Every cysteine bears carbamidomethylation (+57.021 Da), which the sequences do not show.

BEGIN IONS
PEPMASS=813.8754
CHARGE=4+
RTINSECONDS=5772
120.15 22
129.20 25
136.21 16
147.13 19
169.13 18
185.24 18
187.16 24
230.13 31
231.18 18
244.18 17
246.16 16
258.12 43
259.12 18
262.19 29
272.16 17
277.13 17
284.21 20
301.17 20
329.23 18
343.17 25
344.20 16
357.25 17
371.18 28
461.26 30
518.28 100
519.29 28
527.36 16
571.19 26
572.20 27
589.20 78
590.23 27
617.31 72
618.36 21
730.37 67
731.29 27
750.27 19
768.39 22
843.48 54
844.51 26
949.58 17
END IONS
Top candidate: QCADNPVSNPCLFEYVYFARPDSFIDK
Confidence in the match: low, 60%
Neutral mass: 3251.472 Da
Peaks accounted for:
ion	m/z
F immonium	120.15
y1-H2O	129.20
Y immonium	136.21
y1	147.13
y2-H2O	244.18
y2	262.19
b2-NH3	272.16
b3-NH3	343.17
y3-H2O	357.25
b5-H2O	571.19
b5-NH3	572.20
b5	589.20
b5 iso1	590.23
b7-NH3	768.39

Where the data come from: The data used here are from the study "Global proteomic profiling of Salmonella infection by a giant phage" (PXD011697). Sample species: Salmonella phage SPN3US. Sample details: material: cells; medium: M9CA medium with glucose. Peptides were generated by digestion with trypsin. Run on Orbitrap Fusion Lumos. Fragments were measured at unit resolution, so match them within 0.5 m/z.